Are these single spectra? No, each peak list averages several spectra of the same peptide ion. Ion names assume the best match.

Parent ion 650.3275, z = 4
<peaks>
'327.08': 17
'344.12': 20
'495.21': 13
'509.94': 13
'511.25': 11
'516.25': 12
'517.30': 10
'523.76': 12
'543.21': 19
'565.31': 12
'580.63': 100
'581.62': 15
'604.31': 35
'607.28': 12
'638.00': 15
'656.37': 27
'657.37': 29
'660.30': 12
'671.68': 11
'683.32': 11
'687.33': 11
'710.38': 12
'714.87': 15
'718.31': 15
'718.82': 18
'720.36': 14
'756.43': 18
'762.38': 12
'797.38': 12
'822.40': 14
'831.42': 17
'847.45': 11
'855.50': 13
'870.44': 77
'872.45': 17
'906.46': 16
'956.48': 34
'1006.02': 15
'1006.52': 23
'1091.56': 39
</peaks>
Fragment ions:
710.38: y8
847.45: y9
1091.56: y11
714.87: y14++
509.94: y15+++
870.44: y17++
580.63: y17+++
604.31: y18+++
956.48: y19++
638.00: y19+++
1006.02: y20++
344.12: b3
1006.52: y20++ iso1
Best candidate: NDNLMVTAPDVSHIPFHGHAAGVAK [90%]
Modified residues: none
Elemental formula: C114H176N34O34S
Monoisotopic mass: 2597.2809 Da
Cleavages seen: 10 of 24

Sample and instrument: The origin of the sample is Zea mays. Which fragmentation method? CID.